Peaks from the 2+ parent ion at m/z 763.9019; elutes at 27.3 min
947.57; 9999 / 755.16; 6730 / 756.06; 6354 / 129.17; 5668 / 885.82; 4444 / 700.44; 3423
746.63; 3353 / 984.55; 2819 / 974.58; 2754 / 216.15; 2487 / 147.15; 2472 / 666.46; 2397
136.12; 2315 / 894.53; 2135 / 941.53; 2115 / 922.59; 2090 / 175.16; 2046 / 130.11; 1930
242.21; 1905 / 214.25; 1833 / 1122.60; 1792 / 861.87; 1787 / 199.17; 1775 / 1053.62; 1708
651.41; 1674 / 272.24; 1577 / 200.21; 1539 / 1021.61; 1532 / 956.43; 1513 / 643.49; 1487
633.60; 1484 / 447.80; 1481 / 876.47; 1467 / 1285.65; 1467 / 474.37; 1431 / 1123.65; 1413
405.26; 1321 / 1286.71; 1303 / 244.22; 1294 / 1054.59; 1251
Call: QLYTNYQEALKR
How sure: 90%
Modifications: none
Molecular formula: C68H107N19O21
Calculated monoisotopic mass: 1525.7889 Da
Error: +0.2 ppm
Backbone bonds with an ion: 4 of 11
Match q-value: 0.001
Protein match: Ras association (RalGDS/AF-6) and pleckstrin homology domains 1 (Raph1, F2Z3U3)
Species: Mus musculus
Residues whose order the peaks leave open: Q1-L2, N5-K11
Assignments: 136.12 is imm. Y; 175.16 is y1; 214.25 is a2; 242.21 is b2; 405.26 is b3; 643.49 is y10²⁺; 755.16 is precursor-H2O²⁺; 894.53 is b7-NH3; 1021.61 is y8; 1122.60 is y9; 1123.65 is y9 M+1; 1285.65 is y10; 1286.71 is y10 M+1

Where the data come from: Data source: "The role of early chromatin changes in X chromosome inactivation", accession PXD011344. Species sampled: Mus musculus. Conditions of this sample: strain: TX1072 female embryonic stem cell line or derived clone; material: embryonic stem cell nuclear extract; extract: anti-FLAG immunoprecipitation, on-bead digest. Protease for the digest: trypsin. The mass spectrometer used was Orbitrap Fusion, with HCD as the fragmentation method. Fragment masses are of low resolution, good to about 0.5 m/z.